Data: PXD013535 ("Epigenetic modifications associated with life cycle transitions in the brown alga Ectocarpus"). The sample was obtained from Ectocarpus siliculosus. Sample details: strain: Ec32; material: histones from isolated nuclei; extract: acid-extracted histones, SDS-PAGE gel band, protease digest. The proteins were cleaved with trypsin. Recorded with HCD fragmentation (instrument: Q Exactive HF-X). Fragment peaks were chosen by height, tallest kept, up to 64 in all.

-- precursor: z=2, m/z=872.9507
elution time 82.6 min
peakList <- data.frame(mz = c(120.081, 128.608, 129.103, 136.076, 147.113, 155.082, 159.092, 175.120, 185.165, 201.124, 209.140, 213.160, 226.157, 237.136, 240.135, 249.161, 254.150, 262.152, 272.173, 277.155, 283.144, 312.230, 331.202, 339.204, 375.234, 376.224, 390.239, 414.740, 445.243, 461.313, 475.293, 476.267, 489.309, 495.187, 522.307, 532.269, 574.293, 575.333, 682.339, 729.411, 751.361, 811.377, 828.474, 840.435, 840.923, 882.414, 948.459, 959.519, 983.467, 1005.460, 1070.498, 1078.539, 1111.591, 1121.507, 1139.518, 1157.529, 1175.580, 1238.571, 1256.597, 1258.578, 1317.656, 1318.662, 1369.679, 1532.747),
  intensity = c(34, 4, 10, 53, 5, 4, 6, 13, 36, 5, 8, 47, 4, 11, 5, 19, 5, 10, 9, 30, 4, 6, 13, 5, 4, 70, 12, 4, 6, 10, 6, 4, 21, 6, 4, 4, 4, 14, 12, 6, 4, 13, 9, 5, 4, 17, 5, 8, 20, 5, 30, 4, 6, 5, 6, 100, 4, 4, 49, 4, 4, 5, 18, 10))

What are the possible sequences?
* VLYLVSSTAEC(cam)FLSR | 99%

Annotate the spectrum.
mz,ion
175.120,y1 +R
262.152,y2 +S
375.234,y3 +L
522.307,y4 +F
682.339,y5 +C(cam)
811.377,y6 +E
882.414,y7 +A
983.467,y8 +T
1070.498,y9 +S
1157.529,y10 +S
1256.597,y11 +V
1369.679,y12 +L
1532.747,y13 +Y
213.160,b2 +VL
376.224,b3 +Y
489.309,b4 +L
1139.518,y10-H2O
185.165,a2
461.313,a4
201.124,internal LS
249.161,internal LY-CO
277.155,internal LY
390.239,internal LYL
120.081,Imm-F
136.076,Imm-Y
Likely also present: HVPAAVPGVMFLSGGM(ox)SEEEASINLNLM(ox)NSTPR [z=4] - b2 237.136, y2 272.173, y5 574.293, b6 575.333, b8 729.411, b9 828.474, y8 948.459, b10 959.519, y10 1175.580